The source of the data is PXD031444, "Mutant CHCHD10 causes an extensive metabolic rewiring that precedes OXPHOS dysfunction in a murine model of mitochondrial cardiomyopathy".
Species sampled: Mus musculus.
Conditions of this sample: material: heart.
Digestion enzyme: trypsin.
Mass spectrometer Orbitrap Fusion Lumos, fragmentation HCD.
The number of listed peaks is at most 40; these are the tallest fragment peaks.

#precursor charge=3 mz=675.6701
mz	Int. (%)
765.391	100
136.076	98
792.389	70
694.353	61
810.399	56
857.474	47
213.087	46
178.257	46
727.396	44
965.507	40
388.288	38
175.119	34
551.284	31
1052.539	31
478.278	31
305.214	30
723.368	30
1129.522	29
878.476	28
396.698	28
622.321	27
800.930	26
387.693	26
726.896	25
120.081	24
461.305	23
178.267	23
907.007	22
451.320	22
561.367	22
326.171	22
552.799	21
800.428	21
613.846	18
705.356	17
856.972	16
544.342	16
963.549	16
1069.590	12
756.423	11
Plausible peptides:
  [TMTpro]-MDATSYSSIASEFGVR: 99%
PTMs: a TMTpro tag on the N-terminus
Calculated mass: 2023.9845 Da
Share of listed intensity explained: 55%
Backbone bonds with an ion: 11 of 15
Source protein: Protein disulfide-isomerase TMX3 (Tmx3, Q8BXZ1)
Order taken from the database: M1-D2, S11-E12, F13-V15
Peaks accounted for:
y7: 765.39
imm(Y): 136.08
b5-H2O: 792.39
y6: 694.35
b5: 810.40
y9: 965.51
y1: 175.12
b2: 551.28
y10: 1052.54
y4: 478.28
tag ion: 305.21
b4: 723.37
b8-H2O: 1129.52
y8: 878.48
b3: 622.32
imm(F): 120.08
b4-H2O: 705.36